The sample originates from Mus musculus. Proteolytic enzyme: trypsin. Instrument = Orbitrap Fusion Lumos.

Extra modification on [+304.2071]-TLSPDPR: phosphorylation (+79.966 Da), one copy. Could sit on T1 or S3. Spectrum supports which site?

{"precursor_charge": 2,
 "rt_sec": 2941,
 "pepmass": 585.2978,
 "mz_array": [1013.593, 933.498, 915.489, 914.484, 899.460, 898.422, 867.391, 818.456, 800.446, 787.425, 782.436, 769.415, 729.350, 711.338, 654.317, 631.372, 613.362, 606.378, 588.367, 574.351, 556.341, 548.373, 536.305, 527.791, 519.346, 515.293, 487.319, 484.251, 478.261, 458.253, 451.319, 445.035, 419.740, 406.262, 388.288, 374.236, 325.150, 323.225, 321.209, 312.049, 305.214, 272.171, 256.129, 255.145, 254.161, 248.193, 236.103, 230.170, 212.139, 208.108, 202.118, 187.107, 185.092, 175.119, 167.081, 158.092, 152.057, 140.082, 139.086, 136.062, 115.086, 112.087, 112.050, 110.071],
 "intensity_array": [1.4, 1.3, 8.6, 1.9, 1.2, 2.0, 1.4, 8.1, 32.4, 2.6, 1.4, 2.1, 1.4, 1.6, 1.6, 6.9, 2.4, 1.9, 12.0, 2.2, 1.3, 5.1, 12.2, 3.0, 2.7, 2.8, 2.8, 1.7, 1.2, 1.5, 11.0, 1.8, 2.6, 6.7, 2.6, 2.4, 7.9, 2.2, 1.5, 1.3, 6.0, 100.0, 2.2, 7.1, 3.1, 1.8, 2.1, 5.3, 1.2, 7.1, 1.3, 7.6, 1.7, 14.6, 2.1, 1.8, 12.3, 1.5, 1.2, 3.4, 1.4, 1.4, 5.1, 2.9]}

Agreement with b1 at 406.262 and b2 at 519.346 is found for S3 but not for T1. Site = S3; peptide = [+304.2071]-TLS[+79.9663]PDPR.

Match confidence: 98%
Peak labels: 175.119 [y1], 272.171 [y2], 484.251 [y4], 406.262 [b1], 519.346 [b2], 898.422 [b5], 158.092 [y1-NH3], 254.161 [y2-H2O], 255.145 [y2-NH3], 588.367 [b3-H3PO4], 800.446 [b5-H3PO4], 536.305 [p-H3PO4^2], 112.087 [imm(R-NH3)], 305.214 [whole tag]